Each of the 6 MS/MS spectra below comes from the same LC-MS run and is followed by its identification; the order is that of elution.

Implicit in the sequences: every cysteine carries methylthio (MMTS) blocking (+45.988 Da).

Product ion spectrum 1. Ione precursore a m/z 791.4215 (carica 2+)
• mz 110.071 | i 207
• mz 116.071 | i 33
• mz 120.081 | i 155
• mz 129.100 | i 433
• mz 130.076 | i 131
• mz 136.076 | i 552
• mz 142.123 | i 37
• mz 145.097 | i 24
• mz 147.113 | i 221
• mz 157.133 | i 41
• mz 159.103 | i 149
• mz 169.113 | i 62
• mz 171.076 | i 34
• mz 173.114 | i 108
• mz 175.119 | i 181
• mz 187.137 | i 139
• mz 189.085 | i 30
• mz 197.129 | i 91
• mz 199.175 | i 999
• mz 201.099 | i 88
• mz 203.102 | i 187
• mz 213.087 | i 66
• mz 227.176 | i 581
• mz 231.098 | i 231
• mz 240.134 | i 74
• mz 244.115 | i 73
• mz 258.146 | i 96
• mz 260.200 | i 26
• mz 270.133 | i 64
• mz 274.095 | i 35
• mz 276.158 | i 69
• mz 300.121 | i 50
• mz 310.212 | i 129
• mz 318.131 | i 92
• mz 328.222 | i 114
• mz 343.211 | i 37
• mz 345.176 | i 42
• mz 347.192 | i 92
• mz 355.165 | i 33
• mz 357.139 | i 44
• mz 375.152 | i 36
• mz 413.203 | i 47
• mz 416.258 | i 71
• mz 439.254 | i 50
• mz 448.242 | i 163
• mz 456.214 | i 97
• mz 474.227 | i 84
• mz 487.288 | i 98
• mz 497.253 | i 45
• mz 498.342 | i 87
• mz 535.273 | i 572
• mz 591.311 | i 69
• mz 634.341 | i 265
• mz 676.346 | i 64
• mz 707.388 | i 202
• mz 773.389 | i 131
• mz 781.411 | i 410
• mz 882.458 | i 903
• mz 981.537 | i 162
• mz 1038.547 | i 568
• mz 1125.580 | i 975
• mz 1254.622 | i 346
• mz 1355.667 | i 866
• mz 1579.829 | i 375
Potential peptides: {"ILTESGVTFVSTAEK": "99%"}
PTMs: none; Calculated mass: 1580.8298 Da; Bond coverage: 12 of 14
Peak annotations: {"120.081": "Imm-F", "147.113": "y1", "203.102": "int TE-28", "213.087": "int TE-18", "227.176": "b2", "231.098": "int TE", "258.146": "y2-18", "276.158": "y2", "300.121": "int TES-18", "310.212": "b3-18", "318.131": "int TES", "328.222": "b3", "345.176": "int SGVT", "347.192": "y3", "375.152": "int TESG", "439.254": "b4-18", "448.242": "y4", "535.273": "y5", "634.341": "y6", "781.411": "y7", "882.458": "y8", "1038.547": "y10", "1125.580": "y11", "1254.622": "y12", "1355.667": "y13"}

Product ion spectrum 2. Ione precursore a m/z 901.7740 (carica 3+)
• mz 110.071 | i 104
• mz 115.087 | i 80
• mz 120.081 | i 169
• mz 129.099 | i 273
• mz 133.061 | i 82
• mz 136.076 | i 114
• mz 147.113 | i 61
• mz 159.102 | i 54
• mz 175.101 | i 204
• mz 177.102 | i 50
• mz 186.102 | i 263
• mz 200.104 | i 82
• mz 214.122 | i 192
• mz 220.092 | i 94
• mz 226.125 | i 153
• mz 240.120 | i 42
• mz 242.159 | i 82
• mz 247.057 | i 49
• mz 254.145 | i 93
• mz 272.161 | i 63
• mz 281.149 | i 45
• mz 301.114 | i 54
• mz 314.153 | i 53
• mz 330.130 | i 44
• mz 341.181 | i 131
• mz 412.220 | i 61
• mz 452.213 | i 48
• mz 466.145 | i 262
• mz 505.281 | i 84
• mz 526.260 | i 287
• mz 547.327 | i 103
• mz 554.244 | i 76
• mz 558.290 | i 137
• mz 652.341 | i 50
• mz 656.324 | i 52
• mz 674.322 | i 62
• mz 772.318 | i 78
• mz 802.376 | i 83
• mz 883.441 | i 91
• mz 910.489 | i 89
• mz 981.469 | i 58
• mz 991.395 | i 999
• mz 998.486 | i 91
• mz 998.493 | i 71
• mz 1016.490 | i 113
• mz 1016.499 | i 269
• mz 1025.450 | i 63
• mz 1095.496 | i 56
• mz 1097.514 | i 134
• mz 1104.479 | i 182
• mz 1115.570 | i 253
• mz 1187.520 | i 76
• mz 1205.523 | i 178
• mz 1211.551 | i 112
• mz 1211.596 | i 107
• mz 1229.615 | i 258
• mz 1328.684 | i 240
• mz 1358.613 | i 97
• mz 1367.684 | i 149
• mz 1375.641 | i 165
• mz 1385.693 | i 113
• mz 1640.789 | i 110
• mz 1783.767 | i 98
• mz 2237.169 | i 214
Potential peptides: {"NADSTGKQTLVNVGLTLPDKANPCSN": "99%"}
PTMs: only the fixed ones; Calculated mass: 2702.3004 Da; Bond coverage: 15 of 25; Protein: Ig mu chain C region (EOD39_18403, A0A444V141)
Peak annotations: {"133.061": "y1", "220.092": "y2", "247.057": "int PC", "272.161": "int GLT", "301.114": "b3", "341.181": "int PDK", "412.220": "int PDKA", "452.213": "b9^2", "466.145": "y4", "526.260": "int PDKAN", "558.290": "b11^2", "656.324": "b13-17^2", "674.322": "b7", "802.376": "b8", "991.395": "y9", "998.493": "b10-18", "1016.499": "b10", "1104.479": "y10", "1115.570": "b11", "1187.520": "y11-18", "1205.523": "y11", "1211.596": "b12-18", "1229.615": "b12", "1328.684": "b13", "1358.613": "y13-17", "1367.684": "b14-18", "1375.641": "y13", "1385.693": "b14"}

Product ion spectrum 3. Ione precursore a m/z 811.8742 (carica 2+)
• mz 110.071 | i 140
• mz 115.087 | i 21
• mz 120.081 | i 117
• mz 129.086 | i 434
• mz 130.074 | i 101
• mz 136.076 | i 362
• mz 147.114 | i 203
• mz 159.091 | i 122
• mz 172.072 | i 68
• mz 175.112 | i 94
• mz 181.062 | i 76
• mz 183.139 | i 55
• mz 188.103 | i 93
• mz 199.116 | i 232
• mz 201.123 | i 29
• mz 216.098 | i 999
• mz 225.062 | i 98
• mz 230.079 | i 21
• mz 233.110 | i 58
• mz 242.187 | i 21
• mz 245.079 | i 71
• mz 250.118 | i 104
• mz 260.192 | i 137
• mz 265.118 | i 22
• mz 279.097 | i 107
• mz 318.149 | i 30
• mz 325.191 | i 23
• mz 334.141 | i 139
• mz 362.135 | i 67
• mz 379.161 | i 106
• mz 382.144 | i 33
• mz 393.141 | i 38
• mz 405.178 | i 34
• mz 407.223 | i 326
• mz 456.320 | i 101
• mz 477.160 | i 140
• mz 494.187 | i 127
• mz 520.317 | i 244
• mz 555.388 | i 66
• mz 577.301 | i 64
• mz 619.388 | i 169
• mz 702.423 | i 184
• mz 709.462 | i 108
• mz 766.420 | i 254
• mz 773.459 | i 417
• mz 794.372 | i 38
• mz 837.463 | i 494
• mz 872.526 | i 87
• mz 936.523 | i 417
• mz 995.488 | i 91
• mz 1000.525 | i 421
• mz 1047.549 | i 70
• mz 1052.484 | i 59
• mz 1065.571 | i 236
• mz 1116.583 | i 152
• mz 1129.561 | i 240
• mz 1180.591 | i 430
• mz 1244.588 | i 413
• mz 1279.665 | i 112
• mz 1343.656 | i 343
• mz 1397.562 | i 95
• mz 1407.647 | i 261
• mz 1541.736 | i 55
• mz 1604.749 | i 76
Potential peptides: {"TNYDEYAMMLMLK": "90%"}
PTMs: none; Calculated mass: 1621.7190 Da; Bond coverage: 5 of 12; Protein: Protein AMBP (AMBP, A0AAD8CQX8)
Peak annotations: {"136.076": "Imm-Y", "147.114": "y1", "188.103": "a2", "216.098": "b2", "242.187": "y2-18", "260.192": "y2", "362.135": "b3-17", "379.161": "b3", "393.141": "int NYD", "477.160": "b4-17", "494.187": "b4", "1129.561": "y9", "1244.588": "y10", "1407.647": "y11"}

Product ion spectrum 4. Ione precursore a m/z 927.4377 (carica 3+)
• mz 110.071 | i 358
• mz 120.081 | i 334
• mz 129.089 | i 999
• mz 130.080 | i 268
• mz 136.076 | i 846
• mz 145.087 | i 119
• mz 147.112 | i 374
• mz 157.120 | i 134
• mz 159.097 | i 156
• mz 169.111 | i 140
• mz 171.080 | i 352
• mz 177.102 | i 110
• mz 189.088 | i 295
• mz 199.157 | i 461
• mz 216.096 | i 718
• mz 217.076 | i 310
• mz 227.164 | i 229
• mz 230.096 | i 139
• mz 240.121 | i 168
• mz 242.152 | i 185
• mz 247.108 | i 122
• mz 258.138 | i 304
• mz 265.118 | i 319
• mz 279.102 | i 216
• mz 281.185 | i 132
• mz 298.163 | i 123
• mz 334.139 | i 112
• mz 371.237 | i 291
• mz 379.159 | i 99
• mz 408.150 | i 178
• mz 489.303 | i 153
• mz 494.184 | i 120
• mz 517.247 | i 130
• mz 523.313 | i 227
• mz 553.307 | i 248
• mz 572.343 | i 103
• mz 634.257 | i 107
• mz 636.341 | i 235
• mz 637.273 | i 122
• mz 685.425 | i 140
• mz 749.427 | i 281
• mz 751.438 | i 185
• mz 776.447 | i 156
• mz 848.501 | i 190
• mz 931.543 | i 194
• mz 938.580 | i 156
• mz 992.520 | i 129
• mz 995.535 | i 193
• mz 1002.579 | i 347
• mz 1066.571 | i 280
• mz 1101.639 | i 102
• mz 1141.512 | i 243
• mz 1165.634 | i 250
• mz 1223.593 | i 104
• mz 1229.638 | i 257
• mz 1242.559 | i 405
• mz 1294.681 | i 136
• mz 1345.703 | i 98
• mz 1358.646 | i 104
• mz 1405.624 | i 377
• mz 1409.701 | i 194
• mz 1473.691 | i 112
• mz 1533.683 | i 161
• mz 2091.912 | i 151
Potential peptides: {"LLETTLQEDGFQYTCTDNYKPVR": "90%"}
PTMs: only the fixed ones; Calculated mass: 2779.2833 Da; Bond coverage: 7 of 22; Protein: ADP-ribosyl cyclase/cyclic ADP-ribose hydrolase (BST1, A0AAD8LTA2)
Peak annotations: {"120.081": "Imm-F", "136.076": "Imm-Y", "371.237": "y3", "494.184": "int TDNY", "776.447": "y6", "992.520": "y8", "1141.512": "y9", "1242.559": "y10", "1358.646": "b12-17", "1405.624": "y11", "1533.683": "y12"}

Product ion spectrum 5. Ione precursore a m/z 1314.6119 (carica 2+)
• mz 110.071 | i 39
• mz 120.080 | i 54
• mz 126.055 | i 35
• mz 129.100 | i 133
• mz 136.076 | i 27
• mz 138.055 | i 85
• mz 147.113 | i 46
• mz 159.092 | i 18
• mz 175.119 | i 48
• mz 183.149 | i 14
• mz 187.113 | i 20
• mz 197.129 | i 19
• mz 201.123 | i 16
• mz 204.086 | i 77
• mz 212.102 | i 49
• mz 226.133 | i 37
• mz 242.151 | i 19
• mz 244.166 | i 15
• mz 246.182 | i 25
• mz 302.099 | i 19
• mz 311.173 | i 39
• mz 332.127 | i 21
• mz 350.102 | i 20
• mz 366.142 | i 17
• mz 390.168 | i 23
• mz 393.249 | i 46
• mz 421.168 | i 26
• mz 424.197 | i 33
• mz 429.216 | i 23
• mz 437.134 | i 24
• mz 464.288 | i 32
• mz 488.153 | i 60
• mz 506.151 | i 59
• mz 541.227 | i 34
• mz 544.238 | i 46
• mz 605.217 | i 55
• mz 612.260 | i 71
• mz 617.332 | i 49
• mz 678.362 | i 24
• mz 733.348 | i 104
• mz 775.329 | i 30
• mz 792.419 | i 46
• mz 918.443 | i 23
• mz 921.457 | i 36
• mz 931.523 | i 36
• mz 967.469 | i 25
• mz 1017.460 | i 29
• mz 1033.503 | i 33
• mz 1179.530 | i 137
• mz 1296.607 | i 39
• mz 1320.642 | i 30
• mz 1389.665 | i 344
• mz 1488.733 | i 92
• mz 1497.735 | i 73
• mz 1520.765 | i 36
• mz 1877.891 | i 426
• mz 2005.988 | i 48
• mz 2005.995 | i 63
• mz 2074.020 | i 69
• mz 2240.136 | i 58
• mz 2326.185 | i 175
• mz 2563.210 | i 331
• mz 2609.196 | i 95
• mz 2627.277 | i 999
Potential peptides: {"DSM[+15.9949]SSVKPYEVPIPYADVVNPCR": "90%"}
PTMs: oxidation on M3; Calculated mass: 2627.2070 Da; Bond coverage: 10 of 22; Protein: Dipeptidase (EOD39_3077, A0A444TWH6)
Peak annotations: {"136.076": "Imm-Y", "175.119": "y1", "311.173": "int VNP", "350.102": "b3", "390.168": "int PYE", "421.168": "y3", "437.134": "b4", "506.151": "b5-18", "605.217": "b6-18", "733.348": "y6", "1179.530": "y10", "1389.665": "y12", "1488.733": "y13", "1877.891": "y16", "2005.988": "y17"}

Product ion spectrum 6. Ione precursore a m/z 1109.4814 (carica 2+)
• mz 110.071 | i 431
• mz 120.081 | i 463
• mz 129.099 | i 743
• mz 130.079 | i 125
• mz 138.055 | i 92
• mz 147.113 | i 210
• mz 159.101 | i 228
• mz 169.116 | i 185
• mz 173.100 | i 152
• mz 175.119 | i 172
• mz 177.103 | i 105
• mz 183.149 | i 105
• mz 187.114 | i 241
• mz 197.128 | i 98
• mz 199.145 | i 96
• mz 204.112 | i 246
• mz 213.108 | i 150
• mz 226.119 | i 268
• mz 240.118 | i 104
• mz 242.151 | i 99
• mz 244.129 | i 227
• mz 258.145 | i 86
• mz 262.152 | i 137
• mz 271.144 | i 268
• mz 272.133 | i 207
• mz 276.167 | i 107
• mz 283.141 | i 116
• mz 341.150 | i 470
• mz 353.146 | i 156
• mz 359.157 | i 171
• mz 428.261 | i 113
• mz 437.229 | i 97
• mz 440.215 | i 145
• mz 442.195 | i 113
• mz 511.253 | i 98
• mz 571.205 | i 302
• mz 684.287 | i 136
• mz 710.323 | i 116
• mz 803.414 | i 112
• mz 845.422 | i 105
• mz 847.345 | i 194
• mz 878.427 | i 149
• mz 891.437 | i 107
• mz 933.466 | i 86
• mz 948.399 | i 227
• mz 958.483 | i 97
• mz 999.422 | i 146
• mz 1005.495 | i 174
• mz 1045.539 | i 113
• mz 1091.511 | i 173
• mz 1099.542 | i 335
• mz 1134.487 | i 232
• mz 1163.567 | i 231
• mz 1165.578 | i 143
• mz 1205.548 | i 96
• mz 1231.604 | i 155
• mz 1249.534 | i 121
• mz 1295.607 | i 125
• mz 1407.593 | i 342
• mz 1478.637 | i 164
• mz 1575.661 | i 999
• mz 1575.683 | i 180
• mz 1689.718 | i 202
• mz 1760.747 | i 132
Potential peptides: {"DGVSVANPAGTDWTYLSMCGK": "99%"}
PTMs: only the fixed ones; Calculated mass: 2216.9541 Da; Bond coverage: 12 of 20
Peak annotations: {"147.113": "y1", "226.119": "int PAG", "244.129": "a3", "258.145": "int SVA", "283.141": "int ANP", "341.150": "b4-18", "359.157": "b4", "440.215": "b5-18", "442.195": "int PAGTD", "511.253": "b6-18", "571.205": "y5", "684.287": "y6", "847.345": "y7", "948.399": "y8", "1134.487": "y9", "1407.593": "y12", "1478.637": "y13", "1575.661": "y14", "1689.718": "y15", "1760.747": "y16"}

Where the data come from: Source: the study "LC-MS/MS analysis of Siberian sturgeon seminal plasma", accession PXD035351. The sample is from Acipenser baerii. Seminal plasma by double centrifugation, 3 kDa concentration; TCEP reduction, MMTS alkylation, trypsin digestion, HLB desalting; Evosep One with C18 column, Orbitrap Exploris 480 DDA HCD, four MS1 ranges (350-600, 600-800, 800-1400, 350-1400 m/z). Sample conditions: material: seminal plasma; treatment: LH-RH injection. Digest: trypsin. These spectra were measured on Orbitrap Exploris 480.